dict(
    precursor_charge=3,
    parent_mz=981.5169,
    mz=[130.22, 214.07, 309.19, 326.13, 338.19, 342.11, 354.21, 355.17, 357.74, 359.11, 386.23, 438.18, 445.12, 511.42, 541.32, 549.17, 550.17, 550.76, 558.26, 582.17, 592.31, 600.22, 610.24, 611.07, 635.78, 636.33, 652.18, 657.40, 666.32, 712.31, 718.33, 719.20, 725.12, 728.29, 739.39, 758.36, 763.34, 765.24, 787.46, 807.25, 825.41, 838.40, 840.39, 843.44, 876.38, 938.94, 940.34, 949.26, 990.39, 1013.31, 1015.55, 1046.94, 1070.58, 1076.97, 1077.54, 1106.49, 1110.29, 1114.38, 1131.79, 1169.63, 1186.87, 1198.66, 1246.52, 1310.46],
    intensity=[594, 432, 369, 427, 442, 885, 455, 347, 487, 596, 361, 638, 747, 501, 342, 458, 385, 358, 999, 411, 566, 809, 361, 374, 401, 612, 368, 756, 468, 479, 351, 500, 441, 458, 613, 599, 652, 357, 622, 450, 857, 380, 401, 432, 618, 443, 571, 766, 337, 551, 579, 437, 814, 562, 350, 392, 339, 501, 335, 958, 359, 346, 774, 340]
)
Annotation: 445.12 (y4); 558.26 (b5 or y5); 657.40 (y6); 838.40 (b15++); 843.44 (y8); 1070.58 (y10); 1169.63 (y11)
Peptide matches:
* AETQQPEVFSSVEIEVVNLEGVINALK	strong
Modifications: none
Molecular formula: C130H212N32O45
Calculated mass: 2941.5284 Da
Protein: Tic22-like (Tery_1641, Q115A9)
Location: 194-220
Order taken from the database: A1-E15, N18-L19, E20-G21, V22-I23, N24-K27

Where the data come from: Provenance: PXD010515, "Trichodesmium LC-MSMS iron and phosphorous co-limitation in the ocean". The sample was taken from Trichodesmium erythraeum IMS101. Experimental condition: strain: IMS101. The proteins were cleaved with trypsin. Instrument: Orbitrap Fusion. MS2 resolution: low (0.5 m/z tolerance).